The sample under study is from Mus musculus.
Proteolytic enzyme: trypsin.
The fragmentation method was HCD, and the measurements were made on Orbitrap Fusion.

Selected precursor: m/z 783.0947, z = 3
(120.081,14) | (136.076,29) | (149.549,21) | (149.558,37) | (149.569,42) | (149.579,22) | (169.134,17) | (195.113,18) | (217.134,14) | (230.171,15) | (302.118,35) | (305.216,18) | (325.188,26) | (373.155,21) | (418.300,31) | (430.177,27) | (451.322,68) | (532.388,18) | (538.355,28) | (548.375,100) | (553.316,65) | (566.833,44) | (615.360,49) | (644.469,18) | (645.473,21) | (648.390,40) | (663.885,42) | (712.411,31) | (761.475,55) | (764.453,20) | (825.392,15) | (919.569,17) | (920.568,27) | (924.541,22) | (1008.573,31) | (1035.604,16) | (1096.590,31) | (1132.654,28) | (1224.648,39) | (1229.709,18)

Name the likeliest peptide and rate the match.
[Acetyl]-MQAGPVQAVPPPPPVATESK[TMTpro], 0.99

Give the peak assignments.
302.118,b2
305.216,tag ion
325.188,int PVQ
373.155,b3
430.177,b4
451.322,y1
538.355,y2
566.833,y8^2+
615.360,y9^2+
663.885,y10^2+
712.411,y11^2+
825.392,b8
1035.604,y7
1132.654,y8
1229.709,y9